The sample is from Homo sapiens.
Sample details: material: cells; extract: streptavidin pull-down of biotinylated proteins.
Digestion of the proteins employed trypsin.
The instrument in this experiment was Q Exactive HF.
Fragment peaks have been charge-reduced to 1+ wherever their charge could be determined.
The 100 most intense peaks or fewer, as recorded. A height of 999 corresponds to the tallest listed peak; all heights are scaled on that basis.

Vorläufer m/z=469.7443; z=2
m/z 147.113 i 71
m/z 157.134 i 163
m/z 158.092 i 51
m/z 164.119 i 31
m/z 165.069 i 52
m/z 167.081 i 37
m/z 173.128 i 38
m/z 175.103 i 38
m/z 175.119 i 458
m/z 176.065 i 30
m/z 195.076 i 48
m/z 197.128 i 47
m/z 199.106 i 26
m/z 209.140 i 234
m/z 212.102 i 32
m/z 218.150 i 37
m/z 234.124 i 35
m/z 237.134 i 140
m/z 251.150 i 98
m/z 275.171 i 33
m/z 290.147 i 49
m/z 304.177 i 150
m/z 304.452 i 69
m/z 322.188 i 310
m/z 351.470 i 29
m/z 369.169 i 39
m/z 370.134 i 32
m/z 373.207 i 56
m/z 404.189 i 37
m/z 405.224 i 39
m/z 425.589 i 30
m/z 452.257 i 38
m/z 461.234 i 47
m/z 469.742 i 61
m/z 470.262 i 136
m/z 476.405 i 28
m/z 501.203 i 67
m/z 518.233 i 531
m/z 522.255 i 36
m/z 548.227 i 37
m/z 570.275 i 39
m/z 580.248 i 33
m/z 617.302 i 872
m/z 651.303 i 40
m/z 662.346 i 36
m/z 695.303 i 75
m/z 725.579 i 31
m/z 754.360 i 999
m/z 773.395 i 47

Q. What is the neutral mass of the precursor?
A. Neutral mass: 937.474 Da; formula: (m/z − 1.00728) × 2.

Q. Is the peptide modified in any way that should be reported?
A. Nope.

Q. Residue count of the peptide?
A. 8 residues long.

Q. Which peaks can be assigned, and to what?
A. 754.36 y6, 617.30 y5, 518.23 y4, 175.12 y1, 322.19 b3, 209.14 HV-28 internal, 157.13 a2, 304.18 b3-18, 237.13 HV internal, 251.15 LH internal, 501.20 y4-17, 469.74 prec^2, 158.09 y1-17, 290.15 y2, 461.23 prec-17^2, 369.17 y6-17^2, 404.19 y3

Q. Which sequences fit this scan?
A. ALHVNNDR (confident)